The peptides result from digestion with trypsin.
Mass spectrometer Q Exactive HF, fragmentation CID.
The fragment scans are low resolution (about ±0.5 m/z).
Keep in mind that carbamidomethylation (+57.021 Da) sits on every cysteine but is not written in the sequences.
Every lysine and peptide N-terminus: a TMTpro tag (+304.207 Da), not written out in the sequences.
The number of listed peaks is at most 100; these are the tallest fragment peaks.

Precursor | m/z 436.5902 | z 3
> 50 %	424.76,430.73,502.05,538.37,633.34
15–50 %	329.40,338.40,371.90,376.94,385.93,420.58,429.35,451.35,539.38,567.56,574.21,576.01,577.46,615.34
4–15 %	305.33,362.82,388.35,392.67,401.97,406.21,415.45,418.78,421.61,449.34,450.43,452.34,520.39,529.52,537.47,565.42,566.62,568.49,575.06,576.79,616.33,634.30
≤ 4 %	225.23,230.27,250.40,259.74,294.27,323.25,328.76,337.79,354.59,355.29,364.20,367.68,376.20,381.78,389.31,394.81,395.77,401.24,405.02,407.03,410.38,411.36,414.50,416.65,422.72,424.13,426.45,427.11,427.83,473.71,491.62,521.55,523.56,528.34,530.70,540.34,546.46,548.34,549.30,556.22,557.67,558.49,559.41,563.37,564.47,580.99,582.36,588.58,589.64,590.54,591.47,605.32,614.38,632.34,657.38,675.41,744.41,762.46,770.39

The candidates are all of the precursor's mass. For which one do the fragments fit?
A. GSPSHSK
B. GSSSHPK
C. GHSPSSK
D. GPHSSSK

Answer: A

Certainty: almost certain, 99%
Peak annotations: y3++ 338.40, b5-H2O++ 376.94, b5++ 385.93, b6++ 429.35, b2+ 449.34, b2+ iso1 450.43, y1+ 451.35, y1+ iso1 452.34, y2-H2O+ 520.39, y2-H2O+ iso1 521.55, b3-H2O+ 528.34, y2+ 538.37, y2+ iso1 539.38, b4-H2O+ 615.34, b4-H2O+ iso1 616.33, b4+ 633.34, b4+ iso1 634.30, y3+ 675.41